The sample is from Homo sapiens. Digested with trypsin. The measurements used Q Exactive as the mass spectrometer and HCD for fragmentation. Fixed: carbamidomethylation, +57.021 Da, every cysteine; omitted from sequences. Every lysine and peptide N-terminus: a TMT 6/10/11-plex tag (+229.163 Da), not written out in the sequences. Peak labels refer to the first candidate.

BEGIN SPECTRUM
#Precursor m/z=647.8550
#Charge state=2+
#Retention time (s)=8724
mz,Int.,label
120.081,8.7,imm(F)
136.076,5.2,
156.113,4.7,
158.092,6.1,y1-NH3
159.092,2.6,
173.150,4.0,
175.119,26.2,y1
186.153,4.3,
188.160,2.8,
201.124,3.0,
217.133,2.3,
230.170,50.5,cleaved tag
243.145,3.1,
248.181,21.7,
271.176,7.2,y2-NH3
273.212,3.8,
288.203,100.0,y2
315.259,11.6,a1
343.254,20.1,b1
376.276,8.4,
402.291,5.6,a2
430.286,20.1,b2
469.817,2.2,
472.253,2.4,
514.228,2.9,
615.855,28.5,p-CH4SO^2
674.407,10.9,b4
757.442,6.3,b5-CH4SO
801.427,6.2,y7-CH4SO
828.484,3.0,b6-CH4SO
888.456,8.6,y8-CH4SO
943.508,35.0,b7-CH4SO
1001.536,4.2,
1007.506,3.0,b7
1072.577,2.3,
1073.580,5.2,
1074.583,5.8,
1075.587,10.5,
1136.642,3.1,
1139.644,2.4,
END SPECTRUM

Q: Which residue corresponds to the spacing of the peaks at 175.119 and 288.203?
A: A residue mass of 113.084, that of leucine or isoleucine (L/I), matches the observed gap of 113.084.

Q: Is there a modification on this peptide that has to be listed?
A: Yes, it carries oxidation on M5.

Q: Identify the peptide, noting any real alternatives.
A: LSPFM(ox)ADIR, probability 0.99

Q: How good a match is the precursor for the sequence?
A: The expected m/z is 647.8550, making the error 0.0 ppm.